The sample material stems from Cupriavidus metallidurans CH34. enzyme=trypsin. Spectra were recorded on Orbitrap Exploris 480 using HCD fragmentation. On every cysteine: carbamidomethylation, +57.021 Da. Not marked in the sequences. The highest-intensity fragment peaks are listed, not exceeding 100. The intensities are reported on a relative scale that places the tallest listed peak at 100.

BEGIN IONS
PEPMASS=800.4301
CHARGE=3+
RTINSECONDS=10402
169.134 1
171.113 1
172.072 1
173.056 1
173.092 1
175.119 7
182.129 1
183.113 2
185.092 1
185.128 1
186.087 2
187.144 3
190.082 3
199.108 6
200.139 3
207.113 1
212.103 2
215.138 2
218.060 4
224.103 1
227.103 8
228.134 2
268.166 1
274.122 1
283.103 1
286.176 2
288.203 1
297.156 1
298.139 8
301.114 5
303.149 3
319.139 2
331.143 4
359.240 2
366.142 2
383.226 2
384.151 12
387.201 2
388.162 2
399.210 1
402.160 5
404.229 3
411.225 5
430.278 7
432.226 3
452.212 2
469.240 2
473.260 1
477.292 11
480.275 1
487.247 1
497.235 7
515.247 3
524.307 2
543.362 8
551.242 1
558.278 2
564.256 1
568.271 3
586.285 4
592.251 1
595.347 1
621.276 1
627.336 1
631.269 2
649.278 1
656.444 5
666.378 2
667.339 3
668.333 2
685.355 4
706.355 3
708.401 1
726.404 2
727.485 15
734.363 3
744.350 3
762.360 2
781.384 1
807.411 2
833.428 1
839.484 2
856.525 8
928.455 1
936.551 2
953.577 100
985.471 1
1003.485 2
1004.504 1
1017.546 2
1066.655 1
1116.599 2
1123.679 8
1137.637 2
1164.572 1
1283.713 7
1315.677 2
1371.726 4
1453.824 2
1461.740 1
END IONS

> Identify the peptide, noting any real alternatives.
* DGQTIAVGGFGLCGIPEALIAALR (high)

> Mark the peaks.
ion	m/z
internal-AV	171.11
b2	173.06
y1	175.12
internal-IA	185.13
internal-GQ	186.09
internal-TI-28	187.14
internal-PE-28	199.11
internal-TI	215.14
internal-CG	218.06
internal-PE	227.10
internal-AVG	228.13
internal-GIP	268.17
internal-LC	274.12
b3-18	283.10
internal-TIA	286.18
y2	288.20
internal-PEA	298.14
b3	301.11
internal-GGFG	319.14
internal-GLC	331.14
y3	359.24
b4-18	384.15
internal-GLCG	388.16
b4	402.16
internal-IPEA	411.23
y4	430.28
y9^2+	477.29
b5-18	497.24
b5	515.25
internal-PEALI	524.31
y5	543.36
b6-18	568.27
b6	586.29
internal-PEALIA	595.35
y6	656.44
b7-18	667.34
b7-17	668.33
b7	685.36
y7	727.49
b9-18	781.38
y8	856.53
b10-18	928.46
y9-17	936.55
y9	953.58
b11-18	985.47
b11	1003.49
y10	1066.66
y11	1123.68
y12	1283.71
y14	1453.82

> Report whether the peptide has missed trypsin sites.
The peptide contains none.

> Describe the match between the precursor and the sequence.
The error is +0.3 ppm, given a calculated m/z of 800.4299.

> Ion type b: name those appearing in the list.
b2, b3, b4, b5, b6, b7 and b11.